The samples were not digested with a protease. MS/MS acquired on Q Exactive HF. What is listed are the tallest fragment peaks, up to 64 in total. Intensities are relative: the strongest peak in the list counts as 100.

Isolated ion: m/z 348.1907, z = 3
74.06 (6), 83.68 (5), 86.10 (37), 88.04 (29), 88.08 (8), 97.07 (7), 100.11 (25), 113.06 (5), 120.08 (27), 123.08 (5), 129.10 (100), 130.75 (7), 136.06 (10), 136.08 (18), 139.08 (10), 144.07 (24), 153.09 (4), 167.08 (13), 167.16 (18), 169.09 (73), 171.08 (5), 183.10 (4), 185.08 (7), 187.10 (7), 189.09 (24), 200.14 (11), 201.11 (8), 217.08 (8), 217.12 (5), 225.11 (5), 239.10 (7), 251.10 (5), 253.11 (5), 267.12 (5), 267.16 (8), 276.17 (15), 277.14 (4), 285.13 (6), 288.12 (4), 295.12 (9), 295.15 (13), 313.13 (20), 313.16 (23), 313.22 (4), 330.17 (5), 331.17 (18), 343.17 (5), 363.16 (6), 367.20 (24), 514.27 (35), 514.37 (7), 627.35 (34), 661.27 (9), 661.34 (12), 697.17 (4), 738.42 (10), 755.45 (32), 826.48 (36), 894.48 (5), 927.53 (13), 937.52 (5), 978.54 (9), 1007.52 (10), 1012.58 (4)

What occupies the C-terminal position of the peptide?
The residue is tyrosine (Y).

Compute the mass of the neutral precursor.
A neutral mass of 1041.550 Da follows from (m/z − 1.00728) × 3.

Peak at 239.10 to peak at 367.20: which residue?
Difference 128.10, in line with lysine (K) (residue mass 128.09).

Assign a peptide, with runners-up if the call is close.
1) DTAKIFKGY (confident)

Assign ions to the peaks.
| m/z | ion |
|---|---|
| 86.10 | L/I immonium |
| 826.48 | y7 |
| 514.27 | y4 |
| 627.35 | y5 |
| 755.45 | y6 |
| 88.04 | a1 |
| 120.08 | F immonium |
| 367.20 | y3 |
| 189.09 | a2 |
| 136.08 | Y immonium |
| 927.53 | y8 |
| 738.42 | y6-NH3 |
| 217.08 | b2 |
| 239.10 | y2 |
| 74.06 | T immonium |
| 330.17 | b6-NH3(2+) |
| 288.12 | b3 |
| 313.22 | internal AKI |

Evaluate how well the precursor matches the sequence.
That is an error of +0.7 ppm, since the calculated m/z is 348.1904.

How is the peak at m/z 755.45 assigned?
Peak at m/z 755.45, assigned y6: the last 6 residues (KIFKGY), charge 1+.

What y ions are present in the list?
y2, y3, y4, y5, y6, y7 and y8.

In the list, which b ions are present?
b2 and b3.